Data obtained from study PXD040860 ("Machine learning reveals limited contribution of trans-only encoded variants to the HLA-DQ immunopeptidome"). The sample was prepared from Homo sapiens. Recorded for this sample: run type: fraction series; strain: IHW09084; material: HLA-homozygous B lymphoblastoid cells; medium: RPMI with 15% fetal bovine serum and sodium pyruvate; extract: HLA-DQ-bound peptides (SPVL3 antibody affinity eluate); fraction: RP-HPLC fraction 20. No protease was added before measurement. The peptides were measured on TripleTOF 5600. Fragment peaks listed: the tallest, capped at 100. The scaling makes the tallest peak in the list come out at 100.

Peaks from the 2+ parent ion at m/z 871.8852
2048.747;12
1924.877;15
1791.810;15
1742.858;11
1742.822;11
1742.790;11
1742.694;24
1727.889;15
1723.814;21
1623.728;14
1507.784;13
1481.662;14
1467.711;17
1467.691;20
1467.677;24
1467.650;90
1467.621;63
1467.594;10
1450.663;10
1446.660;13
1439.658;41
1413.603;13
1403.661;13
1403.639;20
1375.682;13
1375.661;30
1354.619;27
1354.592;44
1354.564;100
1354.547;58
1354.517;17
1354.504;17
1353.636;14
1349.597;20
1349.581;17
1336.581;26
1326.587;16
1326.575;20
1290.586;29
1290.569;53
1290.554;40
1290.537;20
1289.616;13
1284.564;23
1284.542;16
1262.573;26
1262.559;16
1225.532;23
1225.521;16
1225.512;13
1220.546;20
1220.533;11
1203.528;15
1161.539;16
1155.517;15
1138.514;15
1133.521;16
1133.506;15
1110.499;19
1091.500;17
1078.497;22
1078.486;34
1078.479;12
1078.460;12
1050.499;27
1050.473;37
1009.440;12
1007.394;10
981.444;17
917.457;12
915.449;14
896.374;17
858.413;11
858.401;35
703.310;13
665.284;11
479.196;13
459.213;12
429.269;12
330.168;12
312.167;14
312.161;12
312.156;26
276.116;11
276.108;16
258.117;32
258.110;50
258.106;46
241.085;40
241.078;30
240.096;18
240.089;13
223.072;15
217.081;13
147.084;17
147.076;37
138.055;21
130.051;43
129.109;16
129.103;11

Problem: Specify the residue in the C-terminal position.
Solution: Glutamine, written Q.

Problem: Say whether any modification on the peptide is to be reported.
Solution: Yes. The peptide carries the following: oxidation on M10.

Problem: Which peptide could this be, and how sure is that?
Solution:
- DTLEENRGYM[+15.9949]EIEQ	0.99

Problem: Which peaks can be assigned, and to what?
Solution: y1 (147.076), y2 (276.116), y5 (665.284), y9 (1155.517), y10 (1284.542), y11 (1413.603), b2 (217.081), b3 (330.168), b4 (459.213), b7 (858.401), b9 (1078.479), b10 (1225.512), b11 (1354.564), b12 (1467.650), y1-NH3 (130.051), y2-H2O (258.110), y11-CH4SO (1349.597), b3-H2O (312.156), b11-CH4SO (1290.569), a11 (1326.575), a12 (1439.658)